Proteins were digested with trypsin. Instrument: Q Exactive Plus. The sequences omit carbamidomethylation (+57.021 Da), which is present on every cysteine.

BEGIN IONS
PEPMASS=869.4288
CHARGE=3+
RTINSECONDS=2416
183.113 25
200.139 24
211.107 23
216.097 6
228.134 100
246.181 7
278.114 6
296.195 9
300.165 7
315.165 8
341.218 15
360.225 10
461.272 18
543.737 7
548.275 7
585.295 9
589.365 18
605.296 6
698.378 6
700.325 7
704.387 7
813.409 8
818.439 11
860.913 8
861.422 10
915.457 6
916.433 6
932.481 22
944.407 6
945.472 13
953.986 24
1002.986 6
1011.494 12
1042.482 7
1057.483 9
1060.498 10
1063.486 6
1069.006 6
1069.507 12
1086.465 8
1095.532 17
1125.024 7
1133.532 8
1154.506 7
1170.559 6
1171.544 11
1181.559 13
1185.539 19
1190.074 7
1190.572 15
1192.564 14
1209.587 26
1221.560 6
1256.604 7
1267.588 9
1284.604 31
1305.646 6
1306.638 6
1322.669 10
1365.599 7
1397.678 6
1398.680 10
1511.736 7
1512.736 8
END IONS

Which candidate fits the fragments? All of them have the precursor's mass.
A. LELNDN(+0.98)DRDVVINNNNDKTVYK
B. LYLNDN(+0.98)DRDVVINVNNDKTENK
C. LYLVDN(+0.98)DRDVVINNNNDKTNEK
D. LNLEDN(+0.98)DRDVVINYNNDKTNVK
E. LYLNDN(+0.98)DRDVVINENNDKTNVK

Candidate D: LNLEDN(+0.98)DRDVVINYNNDKTNVK.

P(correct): 99%
Labelled peaks: 200.139 (a2), 211.107 (b2-NH3), 216.097 (internal-TN), 228.134 (b2), 246.181 (y2), 278.114 (internal-NY), 315.165 (internal-TNV), 341.218 (b3), 360.225 (y3), 461.272 (y4), 543.737 (b9^2), 548.275 (y9^2), 585.295 (b5), 589.365 (y5), 605.296 (y10^2), 700.325 (b6), 704.387 (y6), 818.439 (y7), 915.457 (y8-NH3), 932.481 (y8), 945.472 (y16-NH3^2), 953.986 (y16^2), 1002.986 (y17-NH3^2), 1011.494 (y17^2), 1060.498 (y18-NH3^2), 1069.006 (y18^2), 1069.507 (y18^2 13C), 1086.465 (b9), 1095.532 (y9), 1125.024 (y19-NH3^2), 1133.532 (y19^2), 1181.559 (y20-NH3^2), 1185.539 (b10), 1190.074 (y20^2), 1190.572 (y20^2 13C), 1192.564 (y10-NH3), 1209.587 (y10), 1221.560 (b21-H2O^2), 1256.604 (a11), 1267.588 (b11-NH3), 1284.604 (b11), 1305.646 (y11-NH3), 1306.638 (y11-NH3 13C), 1322.669 (y11), 1397.678 (b12), 1398.680 (b12 13C), 1511.736 (b13), 1512.736 (b13 13C)